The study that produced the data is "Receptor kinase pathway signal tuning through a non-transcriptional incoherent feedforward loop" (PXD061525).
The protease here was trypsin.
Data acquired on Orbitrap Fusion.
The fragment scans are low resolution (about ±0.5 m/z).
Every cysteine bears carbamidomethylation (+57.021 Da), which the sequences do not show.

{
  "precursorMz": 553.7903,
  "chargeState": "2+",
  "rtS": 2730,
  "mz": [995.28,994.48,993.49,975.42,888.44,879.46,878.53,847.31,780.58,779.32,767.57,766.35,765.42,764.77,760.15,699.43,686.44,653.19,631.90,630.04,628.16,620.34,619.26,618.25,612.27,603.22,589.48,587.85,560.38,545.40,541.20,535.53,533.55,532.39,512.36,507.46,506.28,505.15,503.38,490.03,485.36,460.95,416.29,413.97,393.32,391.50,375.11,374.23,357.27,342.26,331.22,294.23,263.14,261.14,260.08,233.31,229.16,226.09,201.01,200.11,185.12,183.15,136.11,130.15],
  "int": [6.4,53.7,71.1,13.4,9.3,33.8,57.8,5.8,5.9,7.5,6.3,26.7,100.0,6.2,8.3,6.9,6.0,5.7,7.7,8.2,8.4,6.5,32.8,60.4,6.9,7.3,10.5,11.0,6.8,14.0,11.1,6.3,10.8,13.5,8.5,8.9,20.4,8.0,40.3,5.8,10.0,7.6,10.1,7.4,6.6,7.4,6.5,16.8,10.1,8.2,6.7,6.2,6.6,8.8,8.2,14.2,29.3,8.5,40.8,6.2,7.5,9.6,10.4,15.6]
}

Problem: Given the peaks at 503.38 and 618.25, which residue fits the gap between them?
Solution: The interval measures 114.87 and matches aspartate (D), residue mass 115.03.

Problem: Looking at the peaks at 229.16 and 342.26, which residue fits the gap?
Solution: Gap of 113.10 observed, consistent with residue mass 113.08 for leucine or isoleucine (L/I).

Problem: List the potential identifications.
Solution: IDIFDENLK
Confidence: confident
Lower-ranked matches: none found

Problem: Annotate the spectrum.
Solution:
260.08 y2
374.23 y3
503.38 y4
618.25 y5
765.42 y6
878.53 y7
993.49 y8
229.16 b2
342.26 b3
847.31 b7
130.15 y1-17
357.27 y3-17
485.36 y4-18
975.42 y8-18
201.01 a2
766.35 y6 13C
879.46 y7 13C
994.48 y8 13C

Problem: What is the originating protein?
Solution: Peptide deformylase 1B, chloroplastic/mitochondrial (PDF1B, Q9FUZ2), residues 98 to 106 (other genes whose proteins hold it: 2).

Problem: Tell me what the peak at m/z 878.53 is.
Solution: The peak at m/z 878.53 is the ion y7, which here means the last 7 residues (IFDENLK), charge 1+.

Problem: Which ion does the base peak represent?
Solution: mz=765.42; ion=y6; description=the last 6 residues (FDENLK), charge 1+

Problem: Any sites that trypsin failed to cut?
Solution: No missed sites.